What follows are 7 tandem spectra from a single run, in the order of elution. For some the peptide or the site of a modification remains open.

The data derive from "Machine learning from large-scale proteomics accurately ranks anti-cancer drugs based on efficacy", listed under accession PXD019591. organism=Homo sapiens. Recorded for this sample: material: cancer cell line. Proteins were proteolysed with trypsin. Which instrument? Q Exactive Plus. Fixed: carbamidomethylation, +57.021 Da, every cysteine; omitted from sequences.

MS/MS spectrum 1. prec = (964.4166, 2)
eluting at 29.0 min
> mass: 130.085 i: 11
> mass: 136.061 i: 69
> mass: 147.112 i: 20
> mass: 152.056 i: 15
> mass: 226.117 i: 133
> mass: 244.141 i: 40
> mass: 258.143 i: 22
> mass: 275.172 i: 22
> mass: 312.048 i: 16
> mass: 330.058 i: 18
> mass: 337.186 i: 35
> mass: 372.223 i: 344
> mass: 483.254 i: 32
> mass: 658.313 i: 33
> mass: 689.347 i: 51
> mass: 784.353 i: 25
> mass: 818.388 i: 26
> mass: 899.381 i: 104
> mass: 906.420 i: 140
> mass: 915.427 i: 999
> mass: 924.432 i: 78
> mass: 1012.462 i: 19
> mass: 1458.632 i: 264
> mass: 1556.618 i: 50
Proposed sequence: SRPTSEGS(ph)DIESTEPQK (very likely)
Mass error: -1.1 ppm
Bond coverage: 7 of 16
Taxon: Homo sapiens
Interpreted peaks:
  147.112 y1
  275.172 y2
  372.223 y3
  689.347 y6
  818.388 y7
  244.141 b2
  658.313 b6
  1556.618 b14
  130.085 y1-NH3
  258.143 y2-NH3
  483.254 y4-H2O
  784.353 b8-H3PO4
  899.381 b9-H3PO4
  1012.462 b10-H3PO4
  1458.632 b14-H3PO4
  915.427 precursor-H3PO4 2+
  226.117 int PQ

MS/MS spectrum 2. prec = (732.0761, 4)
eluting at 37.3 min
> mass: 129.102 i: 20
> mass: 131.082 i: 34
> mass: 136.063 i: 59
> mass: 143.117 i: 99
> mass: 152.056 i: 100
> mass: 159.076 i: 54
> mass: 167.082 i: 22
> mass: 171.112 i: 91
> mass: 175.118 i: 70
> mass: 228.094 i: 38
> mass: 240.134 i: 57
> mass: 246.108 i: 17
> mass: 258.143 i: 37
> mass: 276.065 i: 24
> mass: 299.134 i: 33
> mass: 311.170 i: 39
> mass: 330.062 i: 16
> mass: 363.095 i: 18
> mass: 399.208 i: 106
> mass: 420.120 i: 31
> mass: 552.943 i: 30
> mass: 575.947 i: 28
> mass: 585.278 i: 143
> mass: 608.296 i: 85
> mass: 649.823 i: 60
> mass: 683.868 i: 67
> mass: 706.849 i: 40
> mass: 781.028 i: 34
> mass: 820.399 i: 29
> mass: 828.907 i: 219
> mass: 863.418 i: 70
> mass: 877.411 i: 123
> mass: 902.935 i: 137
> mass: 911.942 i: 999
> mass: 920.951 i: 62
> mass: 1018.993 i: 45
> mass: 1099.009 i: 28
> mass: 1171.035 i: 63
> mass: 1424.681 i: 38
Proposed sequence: VASASAGSCDVPS(ph)PFNHRPGSHLDSHR (very likely)
Mass error: -0.7 ppm
Bond coverage: 7 of 26
Taxon: Homo sapiens
Interpreted peaks:
  175.118 y1
  399.208 y3
  649.823 y11 2+
  706.849 y12 2+
  828.907 y14 2+
  552.943 y14 3+
  171.112 b2
  258.143 b3
  820.399 y14-NH3 2+
  863.418 y15-H3PO4 2+
  911.942 y16-H3PO4 2+
  1018.993 y18-H3PO4 2+
  1099.009 y19-H3PO4 2+
  1171.035 y21-H3PO4 2+
  240.134 b3-H2O
  311.170 b4-H2O
  143.117 a2
  131.082 int AS-CO
  159.076 int AS
  246.108 int SAS
  276.065 int CD
  363.095 int SCD
  420.120 int GSCD

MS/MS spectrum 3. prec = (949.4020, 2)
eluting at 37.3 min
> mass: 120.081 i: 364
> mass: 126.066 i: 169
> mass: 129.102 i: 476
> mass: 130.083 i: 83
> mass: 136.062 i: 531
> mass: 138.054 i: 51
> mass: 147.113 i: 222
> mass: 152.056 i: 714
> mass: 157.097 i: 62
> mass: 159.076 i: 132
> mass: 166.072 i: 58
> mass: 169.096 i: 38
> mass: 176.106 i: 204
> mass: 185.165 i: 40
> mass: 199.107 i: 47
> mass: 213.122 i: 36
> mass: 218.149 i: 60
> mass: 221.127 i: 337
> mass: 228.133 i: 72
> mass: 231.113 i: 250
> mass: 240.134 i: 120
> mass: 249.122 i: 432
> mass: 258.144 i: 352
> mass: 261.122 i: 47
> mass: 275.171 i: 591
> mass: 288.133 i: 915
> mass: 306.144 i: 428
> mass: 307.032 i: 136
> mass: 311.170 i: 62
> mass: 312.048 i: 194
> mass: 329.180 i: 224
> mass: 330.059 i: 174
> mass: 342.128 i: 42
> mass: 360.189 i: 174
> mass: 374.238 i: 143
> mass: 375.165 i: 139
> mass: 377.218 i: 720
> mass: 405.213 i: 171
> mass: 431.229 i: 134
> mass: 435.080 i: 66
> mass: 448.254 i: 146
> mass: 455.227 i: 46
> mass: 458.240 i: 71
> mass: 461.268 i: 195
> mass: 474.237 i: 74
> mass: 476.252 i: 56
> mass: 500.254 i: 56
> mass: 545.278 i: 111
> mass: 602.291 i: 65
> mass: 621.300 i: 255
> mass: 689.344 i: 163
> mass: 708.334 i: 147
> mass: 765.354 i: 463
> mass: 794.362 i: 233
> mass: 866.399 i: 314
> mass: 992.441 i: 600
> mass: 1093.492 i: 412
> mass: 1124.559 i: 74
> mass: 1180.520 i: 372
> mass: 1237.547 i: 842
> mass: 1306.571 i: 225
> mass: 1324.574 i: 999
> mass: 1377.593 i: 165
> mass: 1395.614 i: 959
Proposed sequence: FTGVASGSTGS(ph)TGSCSVGAK (very likely)
Mass error: -1.6 ppm
Bond coverage: 13 of 19
Taxon: Homo sapiens
Interpreted peaks:
  147.113 y1
  218.149 y2
  275.171 y3
  374.238 y4
  461.268 y5
  621.300 y6
  708.334 y7
  765.354 y8
  866.399 y9
  249.122 b2
  306.144 b3
  405.213 b4
  476.252 b5
  129.102 y1-H2O
  258.144 y3-NH3
  992.441 y11-H3PO4
  1093.492 y12-H3PO4
  1180.520 y13-H3PO4
  1237.547 y14-H3PO4
  1324.574 y15-H3PO4
  1395.614 y16-H3PO4
  231.113 b2-H2O
  288.133 b3-H2O
  458.240 b5-H2O
  602.291 b7-H2O
  221.127 a2
  377.218 a4
  448.254 a5
  157.097 int GV
  159.076 int TG
  228.133 int GVA
  329.180 int TGVA
  120.081 immonium F

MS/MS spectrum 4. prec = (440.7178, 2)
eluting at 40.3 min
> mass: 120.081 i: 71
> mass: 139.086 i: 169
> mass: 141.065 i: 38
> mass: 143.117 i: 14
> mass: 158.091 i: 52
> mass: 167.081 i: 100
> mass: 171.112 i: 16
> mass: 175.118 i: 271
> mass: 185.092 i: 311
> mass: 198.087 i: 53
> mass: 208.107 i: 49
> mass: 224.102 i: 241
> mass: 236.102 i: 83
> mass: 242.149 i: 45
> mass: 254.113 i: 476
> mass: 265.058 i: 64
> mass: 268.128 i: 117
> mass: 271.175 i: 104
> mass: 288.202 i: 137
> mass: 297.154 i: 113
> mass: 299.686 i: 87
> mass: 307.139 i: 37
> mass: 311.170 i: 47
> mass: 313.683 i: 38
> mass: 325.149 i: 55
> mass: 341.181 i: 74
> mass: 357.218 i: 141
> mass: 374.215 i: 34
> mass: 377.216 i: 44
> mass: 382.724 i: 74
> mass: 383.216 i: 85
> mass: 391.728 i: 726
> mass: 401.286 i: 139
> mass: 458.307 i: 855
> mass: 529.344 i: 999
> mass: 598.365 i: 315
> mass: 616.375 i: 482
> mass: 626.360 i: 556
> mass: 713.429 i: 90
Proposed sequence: S(ph)PSAGILR (near certain)
Mass error: -0.6 ppm
Bond coverage: 7 of 7
Taxon: Homo sapiens
Interpreted peaks:
  175.118 y1
  288.202 y2
  401.286 y3
  458.307 y4
  529.344 y5
  616.375 y6
  713.429 y7
  357.218 y7 2+
  265.058 b2
  158.091 y1-NH3
  271.175 y2-NH3
  598.365 y6-H2O
  299.686 y6-H2O 2+
  167.081 b2-H3PO4
  254.113 b3-H3PO4
  325.149 b4-H3PO4
  391.728 precursor-H3PO4 2+
  143.117 int GI-CO
  171.112 int GI
  185.092 int PS
  242.149 int AGI

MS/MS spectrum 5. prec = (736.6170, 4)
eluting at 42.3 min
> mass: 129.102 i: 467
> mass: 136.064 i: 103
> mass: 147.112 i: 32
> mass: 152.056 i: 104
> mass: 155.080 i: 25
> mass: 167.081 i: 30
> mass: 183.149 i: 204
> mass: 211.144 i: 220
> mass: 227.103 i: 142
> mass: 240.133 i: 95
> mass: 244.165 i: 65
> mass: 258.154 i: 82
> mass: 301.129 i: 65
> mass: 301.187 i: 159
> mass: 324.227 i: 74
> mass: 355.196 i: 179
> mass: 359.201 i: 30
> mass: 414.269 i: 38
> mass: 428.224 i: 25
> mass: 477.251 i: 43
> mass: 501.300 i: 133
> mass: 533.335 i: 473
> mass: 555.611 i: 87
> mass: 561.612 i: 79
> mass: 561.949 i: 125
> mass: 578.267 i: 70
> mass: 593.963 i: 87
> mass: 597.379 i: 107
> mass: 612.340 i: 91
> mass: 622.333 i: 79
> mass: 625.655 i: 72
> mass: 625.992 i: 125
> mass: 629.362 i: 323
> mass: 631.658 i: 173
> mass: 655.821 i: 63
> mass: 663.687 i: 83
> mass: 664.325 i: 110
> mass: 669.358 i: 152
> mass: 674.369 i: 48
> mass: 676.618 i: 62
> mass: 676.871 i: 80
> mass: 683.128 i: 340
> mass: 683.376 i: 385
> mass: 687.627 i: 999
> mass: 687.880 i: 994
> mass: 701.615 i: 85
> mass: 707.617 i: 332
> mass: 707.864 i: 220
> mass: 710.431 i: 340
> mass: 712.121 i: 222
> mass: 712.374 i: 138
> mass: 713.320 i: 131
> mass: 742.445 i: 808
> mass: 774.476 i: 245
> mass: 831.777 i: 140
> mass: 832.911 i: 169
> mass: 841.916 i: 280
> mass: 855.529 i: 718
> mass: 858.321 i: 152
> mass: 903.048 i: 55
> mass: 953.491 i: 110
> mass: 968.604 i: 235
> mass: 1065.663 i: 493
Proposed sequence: TRTS(ph)S(ph)SETEEKKPEKPLILQSLGPK (long shot) / TRTS(ph)SS(ph)ETEEKKPEKPLILQSLGPK (long shot) / TRTSS(ph)S(ph)ETEEKKPEKPLILQSLGPK (long shot) / TRTS(ph)SSET(ph)EEKKPEKPLILQSLGPK (long shot)
Localization is not certain.
Interpreted peaks under the best match:
  147.112 y1
  244.165 y2
  301.187 y3
  414.269 y4
  501.300 y5
  629.362 y6
  742.445 y7
  855.529 y8
  968.604 y9
  1065.663 y10
  533.335 y10 2+
  597.379 y11 2+
  710.431 y13 2+
  774.476 y14 2+
  903.048 y16 2+
  258.154 b2
  359.201 b3
  129.102 y1-H2O
  612.340 y6-NH3
  428.224 b4-H3PO4
  712.121 precursor-H3PO4 4+
  324.227 int PLI
  355.196 int KPE
  712.374 precursor-H3PO4 4+ isotope

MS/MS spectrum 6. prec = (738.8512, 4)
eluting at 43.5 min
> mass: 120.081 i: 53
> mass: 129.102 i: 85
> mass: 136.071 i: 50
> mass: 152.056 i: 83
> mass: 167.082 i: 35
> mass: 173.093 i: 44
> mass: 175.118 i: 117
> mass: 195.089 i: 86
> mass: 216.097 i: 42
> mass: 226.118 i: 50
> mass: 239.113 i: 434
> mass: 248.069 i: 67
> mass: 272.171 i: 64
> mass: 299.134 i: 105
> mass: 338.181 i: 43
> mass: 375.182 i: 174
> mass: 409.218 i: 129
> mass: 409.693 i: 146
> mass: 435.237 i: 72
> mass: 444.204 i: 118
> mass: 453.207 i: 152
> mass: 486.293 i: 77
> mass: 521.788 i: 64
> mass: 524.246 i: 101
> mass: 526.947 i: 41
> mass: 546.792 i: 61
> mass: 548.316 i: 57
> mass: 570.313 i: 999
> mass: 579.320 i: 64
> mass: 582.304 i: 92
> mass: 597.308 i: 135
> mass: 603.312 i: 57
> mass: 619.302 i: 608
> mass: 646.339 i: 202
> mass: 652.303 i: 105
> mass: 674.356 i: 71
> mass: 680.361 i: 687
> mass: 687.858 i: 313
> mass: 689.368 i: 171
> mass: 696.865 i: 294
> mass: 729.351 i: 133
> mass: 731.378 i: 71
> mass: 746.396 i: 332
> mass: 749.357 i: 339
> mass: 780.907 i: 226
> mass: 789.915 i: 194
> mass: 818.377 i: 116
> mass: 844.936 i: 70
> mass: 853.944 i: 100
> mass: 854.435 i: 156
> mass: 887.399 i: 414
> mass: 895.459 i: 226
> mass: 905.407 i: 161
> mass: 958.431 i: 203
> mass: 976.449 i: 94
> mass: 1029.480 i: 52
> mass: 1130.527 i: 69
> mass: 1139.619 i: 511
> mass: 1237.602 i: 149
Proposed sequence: KNQTALDALHAQTVSQTAASS(ph)PQDAYR (near certain)
Mass error: -0.6 ppm
Bond coverage: 14 of 26
Taxon: Homo sapiens
Interpreted peaks:
  175.118 y1
  338.181 y2
  409.218 y3
  524.246 y4
  652.303 y5
  749.357 y6
  375.182 y6 2+
  546.792 b10 2+
  582.304 b11 2+
  646.339 b12 2+
  696.865 b13 2+
  746.396 b14 2+
  789.915 b15 2+
  526.947 b15 3+
  853.944 b16 2+
  603.312 b17 3+
  818.377 y7-H3PO4
  409.693 y7-H3PO4 2+
  905.407 y8-H3PO4
  453.207 y8-H3PO4 2+
  976.449 y9-H3PO4
  226.118 b2-NH3
  687.858 b13-H2O 2+
  780.907 b15-H2O 2+
  844.936 b16-H2O 2+
  895.459 b17-H2O 2+

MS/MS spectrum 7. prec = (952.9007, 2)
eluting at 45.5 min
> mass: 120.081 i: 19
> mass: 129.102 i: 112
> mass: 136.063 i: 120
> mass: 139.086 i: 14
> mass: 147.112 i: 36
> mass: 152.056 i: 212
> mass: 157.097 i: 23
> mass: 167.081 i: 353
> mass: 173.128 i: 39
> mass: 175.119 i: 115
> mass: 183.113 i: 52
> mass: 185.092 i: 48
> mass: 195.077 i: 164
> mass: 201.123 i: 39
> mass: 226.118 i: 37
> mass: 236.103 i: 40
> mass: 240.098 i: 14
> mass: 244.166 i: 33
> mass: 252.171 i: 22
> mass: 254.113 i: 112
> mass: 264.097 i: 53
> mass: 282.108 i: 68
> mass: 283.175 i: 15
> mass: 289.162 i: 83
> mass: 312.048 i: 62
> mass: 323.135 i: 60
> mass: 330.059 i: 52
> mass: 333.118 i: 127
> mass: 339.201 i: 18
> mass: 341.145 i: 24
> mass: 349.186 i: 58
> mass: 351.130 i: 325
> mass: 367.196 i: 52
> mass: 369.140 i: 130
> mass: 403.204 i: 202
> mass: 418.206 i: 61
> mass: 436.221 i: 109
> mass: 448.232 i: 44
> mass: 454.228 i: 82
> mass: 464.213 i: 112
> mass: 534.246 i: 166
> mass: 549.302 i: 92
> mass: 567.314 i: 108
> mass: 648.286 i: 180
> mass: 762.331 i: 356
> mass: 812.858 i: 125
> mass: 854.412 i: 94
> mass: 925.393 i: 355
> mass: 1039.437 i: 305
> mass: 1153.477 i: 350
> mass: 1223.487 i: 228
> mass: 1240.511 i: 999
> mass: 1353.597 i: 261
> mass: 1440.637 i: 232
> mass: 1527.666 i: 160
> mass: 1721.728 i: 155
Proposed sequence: IS(ph)PSSLSNNYNNMNNR (near certain)
Mass error: -0.8 ppm
Bond coverage: 14 of 15
Taxon: Homo sapiens
Interpreted peaks:
  175.119 y1
  289.162 y2
  403.204 y3
  534.246 y4
  648.286 y5
  762.331 y6
  925.393 y7
  1039.437 y8
  1153.477 y9
  1240.511 y10
  1353.597 y11
  1440.637 y12
  1527.666 y13
  812.858 y14 2+
  1223.487 y10-NH3
  183.113 b2-H3PO4
  367.196 b4-H3PO4
  454.228 b5-H3PO4
  567.314 b6-H3PO4
  157.097 int PS-CO
  167.081 int PS-H2O
  173.128 int SL-CO
  185.092 int PS
  201.123 int SL